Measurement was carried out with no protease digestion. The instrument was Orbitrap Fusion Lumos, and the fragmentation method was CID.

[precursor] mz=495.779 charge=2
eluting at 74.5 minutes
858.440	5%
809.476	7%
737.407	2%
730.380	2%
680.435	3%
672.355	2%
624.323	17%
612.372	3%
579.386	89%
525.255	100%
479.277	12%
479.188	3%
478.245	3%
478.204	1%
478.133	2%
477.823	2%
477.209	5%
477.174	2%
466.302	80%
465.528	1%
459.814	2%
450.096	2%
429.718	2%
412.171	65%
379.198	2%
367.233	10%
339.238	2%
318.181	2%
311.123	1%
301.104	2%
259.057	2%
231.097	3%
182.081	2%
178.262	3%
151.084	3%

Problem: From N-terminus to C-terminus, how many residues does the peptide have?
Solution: 9 residues.

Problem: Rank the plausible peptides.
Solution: GPVLVITEY 99%

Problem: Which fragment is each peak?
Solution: 525.255: y4, 579.386: b6, 466.302: b5, 412.171: y3, 624.323: y5, 367.233: b4, 809.476: b8, 231.097: int(TE), 680.435: b7, 339.238: a4, 737.407: y6, 182.081: y1, 311.123: y2
Likely co-fragmented peptide: FVAPSDIQL, 2+, precursor 495.27. Ions: 318.181: b3, 672.355: y6, 730.380: b7, 858.440: b8